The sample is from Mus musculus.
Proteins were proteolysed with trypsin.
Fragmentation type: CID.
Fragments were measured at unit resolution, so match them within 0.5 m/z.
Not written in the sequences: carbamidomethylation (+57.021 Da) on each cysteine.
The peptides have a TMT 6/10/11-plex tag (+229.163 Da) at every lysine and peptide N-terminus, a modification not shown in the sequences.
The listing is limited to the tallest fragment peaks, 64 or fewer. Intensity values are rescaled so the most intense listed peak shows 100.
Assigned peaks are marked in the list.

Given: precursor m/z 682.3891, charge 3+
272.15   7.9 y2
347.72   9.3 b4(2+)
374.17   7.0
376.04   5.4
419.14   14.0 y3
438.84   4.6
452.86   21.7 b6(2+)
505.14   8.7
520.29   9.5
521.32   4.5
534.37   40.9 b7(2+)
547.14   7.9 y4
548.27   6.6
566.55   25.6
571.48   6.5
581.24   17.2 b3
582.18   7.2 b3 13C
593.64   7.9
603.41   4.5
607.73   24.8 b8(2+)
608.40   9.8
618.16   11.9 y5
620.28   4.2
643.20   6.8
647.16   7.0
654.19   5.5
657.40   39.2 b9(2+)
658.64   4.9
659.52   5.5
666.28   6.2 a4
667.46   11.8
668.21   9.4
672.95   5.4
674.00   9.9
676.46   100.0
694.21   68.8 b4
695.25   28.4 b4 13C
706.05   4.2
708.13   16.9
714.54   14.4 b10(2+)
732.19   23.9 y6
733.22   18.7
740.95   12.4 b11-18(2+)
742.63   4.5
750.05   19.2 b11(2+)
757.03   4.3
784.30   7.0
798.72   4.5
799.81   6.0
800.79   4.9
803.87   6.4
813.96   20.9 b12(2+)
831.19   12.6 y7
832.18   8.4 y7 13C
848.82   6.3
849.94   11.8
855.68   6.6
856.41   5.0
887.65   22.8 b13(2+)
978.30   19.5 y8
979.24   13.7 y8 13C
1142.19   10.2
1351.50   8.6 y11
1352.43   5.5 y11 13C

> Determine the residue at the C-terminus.
Residue: arginine (R).

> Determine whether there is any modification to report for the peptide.
None.

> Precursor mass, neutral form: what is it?
Evaluating 3 × (m/z − 1.00728) gives 2044.145 Da.

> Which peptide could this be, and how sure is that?
ITHIPLYFVNAQFPR [high]

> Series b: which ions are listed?
b3, b4, b6, b7, b8, b9, b10, b11, b12 and b13.

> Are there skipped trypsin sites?
No missed sites.

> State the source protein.
Aladin (Aaas, P58742), residues 479 to 493.